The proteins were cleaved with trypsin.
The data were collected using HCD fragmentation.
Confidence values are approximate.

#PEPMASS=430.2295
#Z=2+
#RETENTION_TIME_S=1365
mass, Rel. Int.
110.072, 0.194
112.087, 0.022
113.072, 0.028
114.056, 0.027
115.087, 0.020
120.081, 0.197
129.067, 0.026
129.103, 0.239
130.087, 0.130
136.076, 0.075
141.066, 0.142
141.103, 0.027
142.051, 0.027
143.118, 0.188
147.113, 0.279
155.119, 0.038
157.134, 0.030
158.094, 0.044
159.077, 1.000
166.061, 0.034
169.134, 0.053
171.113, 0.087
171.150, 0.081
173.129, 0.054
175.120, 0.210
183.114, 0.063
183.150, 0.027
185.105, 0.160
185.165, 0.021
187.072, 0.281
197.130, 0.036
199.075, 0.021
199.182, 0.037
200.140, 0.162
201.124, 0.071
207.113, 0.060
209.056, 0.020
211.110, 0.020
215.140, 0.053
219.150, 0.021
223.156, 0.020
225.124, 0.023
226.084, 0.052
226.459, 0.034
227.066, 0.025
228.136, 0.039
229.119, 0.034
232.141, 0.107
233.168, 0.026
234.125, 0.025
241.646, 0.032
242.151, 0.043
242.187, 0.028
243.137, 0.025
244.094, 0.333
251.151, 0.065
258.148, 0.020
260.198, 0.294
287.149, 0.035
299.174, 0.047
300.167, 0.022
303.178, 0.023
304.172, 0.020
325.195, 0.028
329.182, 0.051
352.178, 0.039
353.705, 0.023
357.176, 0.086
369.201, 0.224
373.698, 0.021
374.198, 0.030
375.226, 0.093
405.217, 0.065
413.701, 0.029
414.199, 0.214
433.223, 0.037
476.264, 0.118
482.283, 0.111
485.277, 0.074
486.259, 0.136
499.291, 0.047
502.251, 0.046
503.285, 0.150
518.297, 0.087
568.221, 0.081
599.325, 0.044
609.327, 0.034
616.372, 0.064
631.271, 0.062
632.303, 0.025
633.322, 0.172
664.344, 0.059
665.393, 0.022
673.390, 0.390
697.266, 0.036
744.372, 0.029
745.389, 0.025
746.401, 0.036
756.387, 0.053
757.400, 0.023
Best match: DAGIQDIK
Estimated probability: 99%
Elemental formula: C36H62N10O14
Theoretical neutral mass: 858.4447 Da
Cleavages seen: 6 of 7
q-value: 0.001
Neutral mass: 858.444 Da
Order not fixed by the main ion series: D1-A2
Annotated peaks:
129.10  y1-H2O
130.09  y1-NH3
147.11  y1
159.08  a2
187.07  b2
226.08  b3-H2O
242.15  int. AGI
242.19  y2-H2O
243.14  y4-H2O 2+
244.09  b3
260.20  y2
299.17  int. GIQ
329.18  a4
357.18  b4
375.23  y3
414.20  int. GIQD
485.28  y4-H2O
486.26  y4-NH3
503.29  y4
616.37  y5
673.39  y6